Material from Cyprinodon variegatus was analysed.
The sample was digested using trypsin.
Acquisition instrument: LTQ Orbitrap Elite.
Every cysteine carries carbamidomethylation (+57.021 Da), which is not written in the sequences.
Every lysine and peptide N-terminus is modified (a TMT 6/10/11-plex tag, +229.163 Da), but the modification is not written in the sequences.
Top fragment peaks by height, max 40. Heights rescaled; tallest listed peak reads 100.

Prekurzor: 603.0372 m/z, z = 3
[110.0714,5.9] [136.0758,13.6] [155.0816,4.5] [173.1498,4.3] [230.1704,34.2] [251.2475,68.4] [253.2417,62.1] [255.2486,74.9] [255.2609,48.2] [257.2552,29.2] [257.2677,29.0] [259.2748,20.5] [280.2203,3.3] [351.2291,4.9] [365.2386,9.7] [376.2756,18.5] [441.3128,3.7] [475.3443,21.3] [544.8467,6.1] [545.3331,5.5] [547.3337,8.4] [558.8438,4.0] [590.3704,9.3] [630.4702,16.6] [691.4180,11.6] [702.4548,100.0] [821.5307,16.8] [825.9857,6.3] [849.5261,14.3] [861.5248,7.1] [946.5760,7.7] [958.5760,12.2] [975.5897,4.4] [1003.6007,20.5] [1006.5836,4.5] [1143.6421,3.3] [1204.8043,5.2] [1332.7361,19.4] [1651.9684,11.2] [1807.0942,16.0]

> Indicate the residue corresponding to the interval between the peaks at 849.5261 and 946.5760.
The distance between the peaks is 97.0499, which fits the residue mass of proline (P), 97.0528.

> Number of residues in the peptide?
10 residues in total.

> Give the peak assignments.
230.1704: cleaved tag
376.2756: y1+
475.3443: y2+
558.8438: b6++
590.3704: y3+
691.4180: y4+
702.4548: b2+
821.5307: a3+
849.5261: b3+
861.5248: y6+
946.5760: b4+
958.5760: y7+
1003.6007: b5+
1807.0942: precursor+

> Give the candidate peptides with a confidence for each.
KDFPGLTDVK - confident, 99%

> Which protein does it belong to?
Thioredoxin domain-containing protein 5 (A0A3Q2FDT6), residues 345 to 354.

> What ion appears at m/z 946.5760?
What appears at m/z 946.5760 is b4+, namely the first 4 residues (KDFP), charge 1+.

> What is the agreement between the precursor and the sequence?
Computed m/z 603.0359, giving +2.1 ppm error.